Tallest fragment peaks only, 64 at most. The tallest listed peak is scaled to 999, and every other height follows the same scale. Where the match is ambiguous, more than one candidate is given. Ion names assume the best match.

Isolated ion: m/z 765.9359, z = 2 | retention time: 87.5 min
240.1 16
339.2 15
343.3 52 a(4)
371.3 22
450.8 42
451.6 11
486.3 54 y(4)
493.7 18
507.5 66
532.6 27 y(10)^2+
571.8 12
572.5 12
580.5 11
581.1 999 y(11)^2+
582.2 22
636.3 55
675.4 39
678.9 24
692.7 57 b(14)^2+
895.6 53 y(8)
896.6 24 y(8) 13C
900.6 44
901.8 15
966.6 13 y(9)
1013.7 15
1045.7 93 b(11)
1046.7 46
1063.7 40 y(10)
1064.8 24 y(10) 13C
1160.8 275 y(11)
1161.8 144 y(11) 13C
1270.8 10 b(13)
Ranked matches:
1. LSGIPPAPRGVPQIE, confident, 99%
Modified residues: none; Calculated monoisotopic mass: 1529.8566 Da; Matched intensity: 79%; Bond coverage: 7 of 14; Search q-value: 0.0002; Neutral mass: 1529.857 Da; Order not shown by the fragments: L1-I4, P8-V11, P12-Q13

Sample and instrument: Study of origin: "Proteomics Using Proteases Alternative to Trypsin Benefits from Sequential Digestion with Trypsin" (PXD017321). Taxonomy: Schizosaccharomyces pombe OY26. Conditions of this sample: strain: oy26; material: whole cell lysate; extract: in-gel digest with GluC. Cleavage enzyme: Glu-C. Setup: LTQ Orbitrap Elite, CID. Expect fragment mass errors of up to 0.5 m/z.